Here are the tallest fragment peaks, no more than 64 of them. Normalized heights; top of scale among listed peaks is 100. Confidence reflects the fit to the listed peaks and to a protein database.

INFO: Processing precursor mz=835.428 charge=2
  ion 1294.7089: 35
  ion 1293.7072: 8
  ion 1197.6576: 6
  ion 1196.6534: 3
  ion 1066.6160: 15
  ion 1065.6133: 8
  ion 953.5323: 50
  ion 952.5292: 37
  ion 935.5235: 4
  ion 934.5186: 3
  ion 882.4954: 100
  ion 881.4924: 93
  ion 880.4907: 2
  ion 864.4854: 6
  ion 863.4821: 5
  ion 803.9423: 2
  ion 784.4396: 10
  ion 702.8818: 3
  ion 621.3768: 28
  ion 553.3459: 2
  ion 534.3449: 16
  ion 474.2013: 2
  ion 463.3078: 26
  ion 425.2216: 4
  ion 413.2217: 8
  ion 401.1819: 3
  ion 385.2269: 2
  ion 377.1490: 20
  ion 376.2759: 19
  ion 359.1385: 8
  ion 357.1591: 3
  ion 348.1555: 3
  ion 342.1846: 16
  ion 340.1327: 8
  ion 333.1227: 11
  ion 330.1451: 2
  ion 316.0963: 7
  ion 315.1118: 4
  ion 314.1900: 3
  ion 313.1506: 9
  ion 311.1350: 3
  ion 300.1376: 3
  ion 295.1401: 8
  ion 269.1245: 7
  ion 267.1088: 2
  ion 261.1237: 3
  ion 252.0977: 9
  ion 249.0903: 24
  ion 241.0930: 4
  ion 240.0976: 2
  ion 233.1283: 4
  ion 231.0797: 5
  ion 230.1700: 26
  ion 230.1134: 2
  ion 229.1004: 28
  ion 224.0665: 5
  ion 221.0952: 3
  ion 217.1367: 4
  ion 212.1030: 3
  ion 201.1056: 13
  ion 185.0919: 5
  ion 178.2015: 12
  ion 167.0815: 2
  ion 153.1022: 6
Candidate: M(ox)TQPMIAPYSASK(tmt)
Match confidence: confident
Next best: none in contention
Mods: oxidation on M1 and a TMT 6/10/11-plex tag on K13 | Theoretical neutral mass: 1668.8418 Da | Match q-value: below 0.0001 | Stretches of unproven order: M1-T2
Peak labels: b2-CH4SO+ at 185.0919, internal-PM-CO at 201.1056, internal-TQ-H2O at 212.1030, a2+ at 221.0952, internal-PM at 229.1004, internal-TQ at 230.1134, tag ion at 230.1700, b2-H2O+ at 231.0797, internal-PY-CO at 233.1283, b2+ at 249.0903, internal-PY at 261.1237, b3-CH4SO+ at 313.1506, internal-PYS-H2O at 330.1451, internal-PMI at 342.1846, internal-PYS at 348.1555, internal-QPM at 357.1591, b3-H2O+ at 359.1385, y1+ at 376.2759, b3+ at 377.1490, internal-PMIA at 413.2217, y2+ at 463.3078, b4+ at 474.2013, y3+ at 534.3449, y4+ at 621.3768, y5+ at 784.4396, y6-H2O+ at 863.4821, y6-H2O+ 13C at 864.4854, y6+ at 881.4924, y6+ 13C at 882.4954, y7-H2O+ at 934.5186, y7+ at 952.5292, y8+ at 1065.6133, y9+ at 1196.6534, y10+ at 1293.7072

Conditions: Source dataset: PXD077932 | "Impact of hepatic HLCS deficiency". Origin (species): Mus musculus. Conditions of this sample: run type: fraction series; material: liver; genotype: Hlcs floxed; time: 24 h fasted; tmt mix: eGFP-injected control and iCre-injected Hlcs liver knockout; fraction: 16. Digestion: trypsin. Acquisition: HCD on Orbitrap Fusion Lumos.